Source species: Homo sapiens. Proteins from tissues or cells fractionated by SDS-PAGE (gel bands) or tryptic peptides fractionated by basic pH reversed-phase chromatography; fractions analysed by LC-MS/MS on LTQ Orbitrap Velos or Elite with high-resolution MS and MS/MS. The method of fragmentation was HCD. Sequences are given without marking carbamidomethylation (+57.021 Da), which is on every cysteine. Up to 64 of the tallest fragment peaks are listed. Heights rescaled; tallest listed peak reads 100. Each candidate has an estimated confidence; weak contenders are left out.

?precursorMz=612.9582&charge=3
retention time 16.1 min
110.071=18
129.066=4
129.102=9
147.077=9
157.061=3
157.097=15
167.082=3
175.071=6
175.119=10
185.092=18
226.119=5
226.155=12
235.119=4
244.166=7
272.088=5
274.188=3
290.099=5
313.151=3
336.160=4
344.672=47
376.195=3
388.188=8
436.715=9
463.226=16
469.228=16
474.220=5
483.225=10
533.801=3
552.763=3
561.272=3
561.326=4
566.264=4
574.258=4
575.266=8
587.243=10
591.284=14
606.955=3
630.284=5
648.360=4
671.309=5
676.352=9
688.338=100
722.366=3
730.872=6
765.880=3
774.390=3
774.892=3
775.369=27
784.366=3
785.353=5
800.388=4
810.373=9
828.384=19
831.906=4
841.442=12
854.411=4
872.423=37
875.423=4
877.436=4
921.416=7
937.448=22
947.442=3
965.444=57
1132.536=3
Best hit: SSDSPRPTHPSPQSSNR (confident)
Mass error: +0.9 ppm
Bond coverage: 13 of 16
Source protein: Calmodulin-regulated spectrin-associated protein 2 (CAMSAP2, Q08AD1)
Taxon: Homo sapiens
Precursor neutral mass: 1835.853 Da
Stretches of unproven order: P5-R6, P7-T8, S15-N16
Labelled peaks:
110.071  imm(H)
147.077  a2
157.061  b2-H2O
157.097  SP-CO internal
167.082  SP-H2O internal
175.071  b2
175.119  y1
185.092  SP internal
226.119  PQ internal
235.119  HP internal
272.088  b3-H2O
290.099  b3
313.151  SPQ internal
336.160  y6-NH3(2+)
344.672  y6(2+)
376.195  y3
388.188  y7(2+)
436.715  y8(2+)
463.226  y4
474.220  b9-H2O(2+)
483.225  b9(2+)
566.264  b11-H2O(2+)
574.258  y5-NH3
575.266  b11(2+)
591.284  y5
606.955  precursor-H2O(3+)
630.284  b6
671.309  y6-NH3
688.338  y6
730.872  y13(2+)
765.880  y14-NH3(2+)
774.390  y14(2+)
774.892  y14(2+) 13C
775.369  y7
800.388  a8
810.373  b8-H2O
828.384  b8
831.906  y15(2+)
854.411  y8-H2O
872.423  y8
875.423  y16(2+)
937.448  a9
947.442  b9-H2O
965.444  b9